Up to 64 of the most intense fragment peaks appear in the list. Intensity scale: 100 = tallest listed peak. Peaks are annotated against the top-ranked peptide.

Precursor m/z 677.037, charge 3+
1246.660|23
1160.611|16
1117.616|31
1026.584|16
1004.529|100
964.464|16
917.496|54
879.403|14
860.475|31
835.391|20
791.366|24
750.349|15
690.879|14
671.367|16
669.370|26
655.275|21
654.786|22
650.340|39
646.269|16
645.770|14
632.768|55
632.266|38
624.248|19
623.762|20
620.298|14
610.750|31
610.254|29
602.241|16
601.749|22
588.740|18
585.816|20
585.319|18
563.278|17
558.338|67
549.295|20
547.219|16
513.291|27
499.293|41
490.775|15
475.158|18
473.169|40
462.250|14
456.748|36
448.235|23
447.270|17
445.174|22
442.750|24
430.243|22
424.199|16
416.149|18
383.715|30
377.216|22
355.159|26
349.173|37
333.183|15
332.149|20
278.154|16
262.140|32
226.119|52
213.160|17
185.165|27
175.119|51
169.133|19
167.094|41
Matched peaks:
262.140	y2+
349.173	y3+
549.295	y5+
650.340	y6+
860.475	y8+
917.496	y9+
1004.529	y10+
1117.616	y11+
1246.660	y12+
430.243	b4+
558.338	b5+
456.748	b8++
513.291	b9++
585.319	b11++
332.149	y3-NH3+
383.715	b7-NH3++
448.235	b8-NH3++
671.367	p-NH3+++
585.816	b11++ isotope
What it could be: {"RTATKPQEISGPITSLSDK": "almost certain, 99%"}
Modified residues: none | Chemical formula: C86H149N25O31 | Monoisotopic mass: 2028.0851 Da | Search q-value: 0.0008 | Source protein: Gelsolin-like domain-containing protein (A0A8R2HNI6) | Cleavage: one end was not made by the enzyme

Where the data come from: Source organism: Bombyx mori. The protease here was trypsin. The peptide ions were fragmented by HCD; the mass spectrometer was Orbitrap Exploris 480.